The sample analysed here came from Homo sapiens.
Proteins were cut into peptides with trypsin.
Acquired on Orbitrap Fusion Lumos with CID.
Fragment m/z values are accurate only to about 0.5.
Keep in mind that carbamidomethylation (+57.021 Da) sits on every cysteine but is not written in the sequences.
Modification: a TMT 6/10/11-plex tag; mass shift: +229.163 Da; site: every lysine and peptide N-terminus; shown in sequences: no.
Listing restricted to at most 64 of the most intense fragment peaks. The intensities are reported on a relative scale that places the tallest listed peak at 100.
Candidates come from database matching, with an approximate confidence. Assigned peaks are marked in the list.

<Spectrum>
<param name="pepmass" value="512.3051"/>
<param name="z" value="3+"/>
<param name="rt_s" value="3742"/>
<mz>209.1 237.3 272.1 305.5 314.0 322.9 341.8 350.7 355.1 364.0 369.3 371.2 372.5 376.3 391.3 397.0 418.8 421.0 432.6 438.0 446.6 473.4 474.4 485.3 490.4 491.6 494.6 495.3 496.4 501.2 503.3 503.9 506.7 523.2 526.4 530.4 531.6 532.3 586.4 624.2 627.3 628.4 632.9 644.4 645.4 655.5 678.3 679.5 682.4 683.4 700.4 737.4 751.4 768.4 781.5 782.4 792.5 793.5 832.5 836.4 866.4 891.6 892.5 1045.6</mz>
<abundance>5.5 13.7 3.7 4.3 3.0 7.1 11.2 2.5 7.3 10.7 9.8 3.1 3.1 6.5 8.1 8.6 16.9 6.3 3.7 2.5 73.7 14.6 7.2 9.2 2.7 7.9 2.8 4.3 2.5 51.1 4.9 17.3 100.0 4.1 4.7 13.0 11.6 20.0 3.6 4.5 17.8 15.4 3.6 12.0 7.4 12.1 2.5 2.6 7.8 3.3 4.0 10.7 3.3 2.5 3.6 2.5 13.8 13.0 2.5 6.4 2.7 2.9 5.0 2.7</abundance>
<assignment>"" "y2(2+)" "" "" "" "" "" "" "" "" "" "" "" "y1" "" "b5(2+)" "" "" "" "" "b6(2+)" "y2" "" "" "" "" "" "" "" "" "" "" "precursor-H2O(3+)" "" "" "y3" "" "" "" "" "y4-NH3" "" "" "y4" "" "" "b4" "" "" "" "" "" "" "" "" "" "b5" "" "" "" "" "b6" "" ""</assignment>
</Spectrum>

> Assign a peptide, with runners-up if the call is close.
ITYANVNGPK 0.99

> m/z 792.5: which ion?
m/z 792.5: b5, the first 5 residues (ITYAN), charge 1+.

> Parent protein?
Retroelement silencing factor 1 (RESF1, Q9HCM1), residues 93 to 102.